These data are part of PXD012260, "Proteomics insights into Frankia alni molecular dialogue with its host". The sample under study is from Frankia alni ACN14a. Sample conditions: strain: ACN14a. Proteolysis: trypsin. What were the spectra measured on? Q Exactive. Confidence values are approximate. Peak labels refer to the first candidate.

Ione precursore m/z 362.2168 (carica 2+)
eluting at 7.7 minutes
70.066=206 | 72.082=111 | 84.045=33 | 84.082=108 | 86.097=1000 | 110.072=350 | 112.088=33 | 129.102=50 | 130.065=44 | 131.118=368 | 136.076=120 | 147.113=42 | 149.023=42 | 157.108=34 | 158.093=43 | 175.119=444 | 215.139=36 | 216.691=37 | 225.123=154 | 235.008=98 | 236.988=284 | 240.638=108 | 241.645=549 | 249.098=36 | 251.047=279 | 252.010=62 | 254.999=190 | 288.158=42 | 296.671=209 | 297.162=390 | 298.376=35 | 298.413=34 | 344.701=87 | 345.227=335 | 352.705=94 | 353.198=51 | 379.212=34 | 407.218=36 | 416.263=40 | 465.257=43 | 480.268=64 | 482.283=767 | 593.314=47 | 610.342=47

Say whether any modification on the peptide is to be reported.
No modification to report.

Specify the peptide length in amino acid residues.
It has 7 residues.

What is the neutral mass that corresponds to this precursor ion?
By the relation M = (m/z − 1.00728) × 2, M is 722.419 Da.

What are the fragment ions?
{"175.119": "y1 +R", "345.227": "y3 +LG", "482.283": "y4 +H", "241.645": "y4^2", "610.342": "y6 +AG", "379.212": "b4", "157.108": "y1-H2O", "158.093": "y1-NH3", "465.257": "y4-NH3", "593.314": "y6-NH3", "297.162": "y6-NH3^2", "86.097": "imm L/I", "110.072": "imm H", "112.088": "imm R-NH3"}

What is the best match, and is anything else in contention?
LAGHLGR
Reliability: highly likely

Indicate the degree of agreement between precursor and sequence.
+0.4 ppm, based on a calculated m/z of 362.2167.